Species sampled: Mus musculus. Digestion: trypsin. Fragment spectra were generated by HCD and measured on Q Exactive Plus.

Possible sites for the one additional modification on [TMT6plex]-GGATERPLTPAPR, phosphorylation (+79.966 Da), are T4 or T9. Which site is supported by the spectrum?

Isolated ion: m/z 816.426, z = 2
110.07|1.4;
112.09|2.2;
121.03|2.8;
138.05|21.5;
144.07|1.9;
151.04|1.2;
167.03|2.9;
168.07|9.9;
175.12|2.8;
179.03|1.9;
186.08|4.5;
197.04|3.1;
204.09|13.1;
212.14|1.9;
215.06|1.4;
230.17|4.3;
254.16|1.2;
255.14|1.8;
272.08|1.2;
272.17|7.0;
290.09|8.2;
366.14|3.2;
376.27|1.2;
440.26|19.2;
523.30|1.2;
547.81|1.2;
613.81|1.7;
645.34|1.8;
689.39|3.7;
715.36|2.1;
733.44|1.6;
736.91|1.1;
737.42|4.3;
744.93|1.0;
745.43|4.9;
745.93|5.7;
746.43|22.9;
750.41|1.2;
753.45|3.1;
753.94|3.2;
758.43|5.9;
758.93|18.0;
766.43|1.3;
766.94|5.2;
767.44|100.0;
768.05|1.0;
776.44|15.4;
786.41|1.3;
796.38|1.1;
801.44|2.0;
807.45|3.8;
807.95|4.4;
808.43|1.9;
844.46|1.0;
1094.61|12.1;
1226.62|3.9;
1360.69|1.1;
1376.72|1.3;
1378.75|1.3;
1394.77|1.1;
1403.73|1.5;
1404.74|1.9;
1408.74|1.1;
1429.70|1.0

Evidence: b5 at 645.34 and b6 at 801.44. Fits T9. Does not fit T4. The site is T9: [TMT6plex]-GGATERPLT[Phospho]PAPR.

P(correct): 99%
What each peak is: imm R-NH3 = 112.09, y1 = 175.12, intact tag = 230.17, y2-H2O = 254.16, y2-NH3 = 255.14, y2 = 272.17, y4 = 440.26, y5-H3PO4 = 523.30, b9-H3PO4^2+ = 547.81, b5 = 645.34, y7-H3PO4 = 733.44, precursor-H3PO4^2+ = 767.44, b6 = 801.44, b9-H3PO4 = 1094.61, b11 = 1360.69